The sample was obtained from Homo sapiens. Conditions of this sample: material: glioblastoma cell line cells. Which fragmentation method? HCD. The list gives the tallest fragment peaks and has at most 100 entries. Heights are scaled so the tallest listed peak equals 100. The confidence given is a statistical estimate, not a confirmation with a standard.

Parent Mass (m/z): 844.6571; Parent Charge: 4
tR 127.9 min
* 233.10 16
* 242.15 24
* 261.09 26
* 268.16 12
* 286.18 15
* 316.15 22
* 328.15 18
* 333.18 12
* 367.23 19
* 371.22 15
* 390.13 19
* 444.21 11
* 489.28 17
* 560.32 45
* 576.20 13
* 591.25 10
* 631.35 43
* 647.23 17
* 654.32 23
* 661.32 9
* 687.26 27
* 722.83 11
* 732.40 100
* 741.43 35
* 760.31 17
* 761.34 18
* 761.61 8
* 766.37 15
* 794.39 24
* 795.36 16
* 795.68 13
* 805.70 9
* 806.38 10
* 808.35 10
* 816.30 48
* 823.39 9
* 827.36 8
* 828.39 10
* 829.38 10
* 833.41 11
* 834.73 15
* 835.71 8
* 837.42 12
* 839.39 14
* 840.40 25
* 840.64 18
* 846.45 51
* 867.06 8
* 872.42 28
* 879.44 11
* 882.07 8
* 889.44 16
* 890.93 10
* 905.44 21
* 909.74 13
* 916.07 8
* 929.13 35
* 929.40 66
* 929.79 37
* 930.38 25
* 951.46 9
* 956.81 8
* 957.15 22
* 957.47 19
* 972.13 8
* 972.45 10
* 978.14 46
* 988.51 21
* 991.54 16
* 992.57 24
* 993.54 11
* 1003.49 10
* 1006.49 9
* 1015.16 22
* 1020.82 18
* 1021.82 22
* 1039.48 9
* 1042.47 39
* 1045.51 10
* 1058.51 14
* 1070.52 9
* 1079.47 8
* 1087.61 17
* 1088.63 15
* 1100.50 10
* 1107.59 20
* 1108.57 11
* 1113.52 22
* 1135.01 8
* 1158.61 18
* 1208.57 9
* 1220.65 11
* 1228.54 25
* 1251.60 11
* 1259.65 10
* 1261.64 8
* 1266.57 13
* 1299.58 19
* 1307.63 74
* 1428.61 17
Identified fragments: 732.40 = y7 | 978.14 = y26³⁺ | 560.32 = y5 | 631.35 = y6 | 929.13 = y25³⁺ | 872.42 = y23³⁺ | 840.40 = parent-NH3⁴⁺ | 992.57 = y9 | 316.15 = b3 | 905.44 = y24³⁺ | 1107.59 = y10 | 1020.82 = y27³⁺ | 761.34 = b7 | 489.28 = y4 | 795.36 = b21³⁺ | 286.18 = int. ITA | 834.73 = y22³⁺ | 1058.51 = y28³⁺ | 268.16 = int. ITA-H2O | 833.41 = y15²⁺ | 1220.65 = y11 | 1251.60 = y22²⁺ | 444.21 = b4 | 890.93 = y16²⁺ | 591.25 = b5 | 805.70 = y21³⁺ | 882.07 = b23³⁺ | 1135.01 = b20²⁺
Best hit: SDLQM(+15.99)AVLSFEKDDDHNGHIDFITAASNLR 0.99
Chemical formula: C144H223N41O51S | Precursor mass error: +4.6 ppm | Intensity explained: 33% | Bonds covered: 17 of 29 | From protein: Ubiquitin-like modifier-activating enzyme 6 (UBA6, A0AVT1) | Residues: 840-869 | Species: Homo sapiens | Neutral mass: 3374.599 Da | Residues the ladder does not order: S1-D2, F10-D14, H16-H19, F22-I23, S27-R30